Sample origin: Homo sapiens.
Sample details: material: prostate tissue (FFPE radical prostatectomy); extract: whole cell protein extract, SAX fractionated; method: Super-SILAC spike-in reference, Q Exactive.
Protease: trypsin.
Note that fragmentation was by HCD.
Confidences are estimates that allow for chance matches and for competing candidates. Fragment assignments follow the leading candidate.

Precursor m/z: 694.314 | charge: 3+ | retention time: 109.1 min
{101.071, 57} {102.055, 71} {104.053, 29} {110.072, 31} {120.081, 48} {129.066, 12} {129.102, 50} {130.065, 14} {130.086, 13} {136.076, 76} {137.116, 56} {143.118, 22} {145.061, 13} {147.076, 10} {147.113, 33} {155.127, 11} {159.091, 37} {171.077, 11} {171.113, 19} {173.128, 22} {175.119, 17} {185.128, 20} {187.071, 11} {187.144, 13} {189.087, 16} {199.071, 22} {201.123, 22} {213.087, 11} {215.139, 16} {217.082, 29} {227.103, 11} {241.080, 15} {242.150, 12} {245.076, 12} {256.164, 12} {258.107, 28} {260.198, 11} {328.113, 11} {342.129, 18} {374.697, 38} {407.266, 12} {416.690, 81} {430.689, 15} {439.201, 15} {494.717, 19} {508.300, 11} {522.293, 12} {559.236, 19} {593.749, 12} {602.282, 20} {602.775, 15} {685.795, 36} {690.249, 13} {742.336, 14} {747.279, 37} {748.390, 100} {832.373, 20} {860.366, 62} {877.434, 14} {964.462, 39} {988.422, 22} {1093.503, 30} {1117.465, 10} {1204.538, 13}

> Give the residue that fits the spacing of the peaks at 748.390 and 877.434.
The separation is 129.044, consistent with glutamate (E) at residue mass 129.043.

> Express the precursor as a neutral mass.
Mass (neutral) 2079.920 Da, computed as (m/z − 1.00728) × 3.

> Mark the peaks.
147.113 [y1 +K], 260.198 [y2 +L], 407.266 [y3 +F], 522.293 [y4 +D], 748.390 [y6 +PE], 374.697 [y6²⁺], 877.434 [y7 +E], 964.462 [y8 +S], 1093.503 [y9 +E], 145.061 [b2 +SG], 747.279 [b8], 860.366 [b9 +L], 430.689 [b9²⁺], 988.422 [b10 +Q], 494.717 [b10²⁺], 1117.465 [b11 +E], 559.236 [b11²⁺], 129.102 [y1-H2O], 130.086 [y1-NH3], 1204.538 [y10-NH3], 602.282 [y10-H2O²⁺], 602.775 [y10-NH3²⁺], 593.749 [b12-H2O²⁺], 832.373 [a9], 342.129 [internal PED], 101.071 [imm Q], 102.055 [imm E], 120.081 [imm F]

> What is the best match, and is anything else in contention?
SGGDRGC[Carbamidomethyl]GLQESEPEDFLK - 99%

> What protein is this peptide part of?
Cyclic AMP-responsive element-binding protein 3-like protein 4 (CREB3L4, Q8TEY5), residues 52 to 70.

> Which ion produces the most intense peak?
Ion y6 is the peak at m/z 748.390: the last 6 residues (PEDFLK), charge 1+.

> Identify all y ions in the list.
y1, y2, y3, y4, y6, y7, y8 and y9.

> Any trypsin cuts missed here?
Number missed: 1, directly after R5.